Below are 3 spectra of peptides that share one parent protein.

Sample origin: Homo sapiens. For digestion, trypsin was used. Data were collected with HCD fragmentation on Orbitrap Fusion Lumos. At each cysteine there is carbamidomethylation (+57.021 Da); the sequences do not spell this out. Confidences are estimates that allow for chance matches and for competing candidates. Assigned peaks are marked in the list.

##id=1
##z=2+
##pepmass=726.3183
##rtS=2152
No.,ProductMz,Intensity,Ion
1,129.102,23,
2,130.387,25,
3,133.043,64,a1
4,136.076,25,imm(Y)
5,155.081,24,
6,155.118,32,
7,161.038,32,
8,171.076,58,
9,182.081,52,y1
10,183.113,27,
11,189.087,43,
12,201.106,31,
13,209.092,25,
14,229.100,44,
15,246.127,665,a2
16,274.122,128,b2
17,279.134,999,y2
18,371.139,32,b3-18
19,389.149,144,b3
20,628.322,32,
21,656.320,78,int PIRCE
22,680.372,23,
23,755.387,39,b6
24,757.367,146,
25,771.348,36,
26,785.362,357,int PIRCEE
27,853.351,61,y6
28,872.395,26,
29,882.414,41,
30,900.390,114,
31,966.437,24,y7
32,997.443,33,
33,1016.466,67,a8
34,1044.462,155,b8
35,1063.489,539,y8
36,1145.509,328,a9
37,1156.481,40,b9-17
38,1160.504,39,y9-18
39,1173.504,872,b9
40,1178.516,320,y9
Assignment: CIDPIRCEEPY
Certainty: 99%

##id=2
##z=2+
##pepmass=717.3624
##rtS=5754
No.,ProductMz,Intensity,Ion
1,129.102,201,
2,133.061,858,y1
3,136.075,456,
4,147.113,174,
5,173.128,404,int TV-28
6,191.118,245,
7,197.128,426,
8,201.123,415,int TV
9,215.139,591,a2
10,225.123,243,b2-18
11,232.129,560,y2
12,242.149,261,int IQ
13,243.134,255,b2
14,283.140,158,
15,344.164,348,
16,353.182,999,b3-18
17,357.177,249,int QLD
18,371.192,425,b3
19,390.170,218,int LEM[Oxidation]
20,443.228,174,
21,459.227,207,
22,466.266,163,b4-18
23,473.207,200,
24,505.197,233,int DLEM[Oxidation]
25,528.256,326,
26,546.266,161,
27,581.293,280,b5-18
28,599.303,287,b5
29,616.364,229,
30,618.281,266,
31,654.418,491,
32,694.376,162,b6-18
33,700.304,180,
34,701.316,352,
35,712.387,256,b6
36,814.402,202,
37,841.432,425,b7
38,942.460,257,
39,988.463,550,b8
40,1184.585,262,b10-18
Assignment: EIQLDLEM[Oxidation]ITVN
Certainty: 99%

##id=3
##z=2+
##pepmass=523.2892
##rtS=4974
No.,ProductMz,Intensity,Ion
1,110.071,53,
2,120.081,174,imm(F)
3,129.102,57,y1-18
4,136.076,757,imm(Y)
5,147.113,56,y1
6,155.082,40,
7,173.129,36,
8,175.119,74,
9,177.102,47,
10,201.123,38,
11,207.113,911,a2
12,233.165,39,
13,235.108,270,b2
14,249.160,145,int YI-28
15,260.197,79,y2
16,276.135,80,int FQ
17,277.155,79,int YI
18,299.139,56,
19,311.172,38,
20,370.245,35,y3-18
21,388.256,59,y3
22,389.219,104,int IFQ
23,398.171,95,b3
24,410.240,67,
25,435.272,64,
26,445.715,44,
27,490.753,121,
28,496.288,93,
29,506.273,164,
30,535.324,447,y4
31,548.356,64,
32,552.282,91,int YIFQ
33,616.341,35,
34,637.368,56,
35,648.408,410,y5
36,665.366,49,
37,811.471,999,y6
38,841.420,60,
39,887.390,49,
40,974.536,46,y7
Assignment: AYYIFQIK
Certainty: 99%

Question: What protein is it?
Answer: Fibulin-5 (FBLN5, Q9UBX5).

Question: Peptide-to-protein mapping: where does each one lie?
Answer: CIDPIRCEEPY (314-324), AYYIFQIK (377-384), EIQLDLEMITVN (415-426).

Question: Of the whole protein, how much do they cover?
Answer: 31/448 residues (7%).